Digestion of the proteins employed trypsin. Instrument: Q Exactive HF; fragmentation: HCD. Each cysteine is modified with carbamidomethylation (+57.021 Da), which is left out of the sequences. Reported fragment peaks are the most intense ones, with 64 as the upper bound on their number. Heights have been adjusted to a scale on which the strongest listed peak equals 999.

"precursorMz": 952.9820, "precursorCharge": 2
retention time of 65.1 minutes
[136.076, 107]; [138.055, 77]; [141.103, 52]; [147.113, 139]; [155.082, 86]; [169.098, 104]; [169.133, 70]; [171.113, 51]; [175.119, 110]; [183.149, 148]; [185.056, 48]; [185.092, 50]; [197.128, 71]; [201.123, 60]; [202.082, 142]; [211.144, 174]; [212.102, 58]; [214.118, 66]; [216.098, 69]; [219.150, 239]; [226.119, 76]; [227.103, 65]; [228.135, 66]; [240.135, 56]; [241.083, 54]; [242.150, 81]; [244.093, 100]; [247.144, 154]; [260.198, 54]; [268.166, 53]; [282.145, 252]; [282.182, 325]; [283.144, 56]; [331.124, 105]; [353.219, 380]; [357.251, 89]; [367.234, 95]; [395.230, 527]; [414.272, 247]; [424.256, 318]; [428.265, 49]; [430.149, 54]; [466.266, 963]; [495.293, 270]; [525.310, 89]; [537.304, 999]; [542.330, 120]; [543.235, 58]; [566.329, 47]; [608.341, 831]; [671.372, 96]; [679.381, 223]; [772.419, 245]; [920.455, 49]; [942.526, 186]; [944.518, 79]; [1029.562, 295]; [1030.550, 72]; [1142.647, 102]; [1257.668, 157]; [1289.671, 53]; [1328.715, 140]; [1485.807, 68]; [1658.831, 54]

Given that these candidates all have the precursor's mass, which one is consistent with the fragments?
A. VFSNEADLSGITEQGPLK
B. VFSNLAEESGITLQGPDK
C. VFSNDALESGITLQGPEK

A - VFSNEADLSGITEQGPLK. b and y ions matched in the spectrum: 14 for A, 3 for B and 7 for C.

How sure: 0.99
Peak identities: y1 (147.113), y2 (260.198), y3 (357.251), y4 (414.272), y5 (542.330), y6 (671.372), y7 (772.419), y9 (942.526), y10 (1029.562), y11 (1142.647), y12 (1257.668), y13 (1328.715), y16 (1658.831), b2 (247.144), y5-NH3 (525.310), a2 (219.150), int(GPL) (268.166), int(SNE) (331.124)